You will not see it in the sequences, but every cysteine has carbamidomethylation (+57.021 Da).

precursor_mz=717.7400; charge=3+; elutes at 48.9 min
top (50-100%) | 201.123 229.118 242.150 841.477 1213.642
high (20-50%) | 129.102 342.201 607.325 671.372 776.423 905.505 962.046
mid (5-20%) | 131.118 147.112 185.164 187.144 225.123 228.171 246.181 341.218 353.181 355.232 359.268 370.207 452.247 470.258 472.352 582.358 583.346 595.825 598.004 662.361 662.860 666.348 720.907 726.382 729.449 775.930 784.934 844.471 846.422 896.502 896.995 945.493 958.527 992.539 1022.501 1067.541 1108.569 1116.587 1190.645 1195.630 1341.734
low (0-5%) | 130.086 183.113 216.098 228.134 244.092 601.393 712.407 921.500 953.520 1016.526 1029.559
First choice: N[Deamidated]ILQLQVKPSANDQELLVK
Certainty: 99%
Runners-up: none close
Chemical formula: C95H163N25O31
Calculated monoisotopic mass: 2150.1947 Da
Precursor neutral mass: 2150.198 Da
Assignments: 129.102 (y1-H2O), 130.086 (y1-NH3), 147.112 (y1), 201.123 (a2), 216.098 (int(DQ-CO)), 228.134 (int(QV)), 228.171 (y2-H2O), 229.118 (b2), 242.150 (int(LQ)), 244.092 (int(DQ)), 246.181 (y2), 341.218 (int(LQV)), 342.201 (b3), 355.232 (int(ILQ)), 359.268 (y3), 370.207 (int(QLQ)), 452.247 (b4-H2O), 470.258 (b4), 472.352 (y4), 583.346 (b5), 601.393 (y5), 607.325 (y11^2+), 662.361 (y12-H2O^2+), 662.860 (y12-NH3^2+), 671.372 (y12^2+), 720.907 (y13^2+), 729.449 (y6), 775.930 (y14-H2O^2+), 776.423 (y14-NH3^2+), 784.934 (y14^2+), 841.477 (y15^2+), 844.471 (y7), 896.502 (y16-H2O^2+), 896.995 (y16-NH3^2+), 905.505 (y16^2+), 953.520 (b17^2+), 958.527 (y8), 962.046 (y17^2+), 1029.559 (y9), 1116.587 (y10), 1195.630 (y11-H2O), 1213.642 (y11), 1341.734 (y12)

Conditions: Origin (species): Homo sapiens. The experiment used HCD for fragmentation.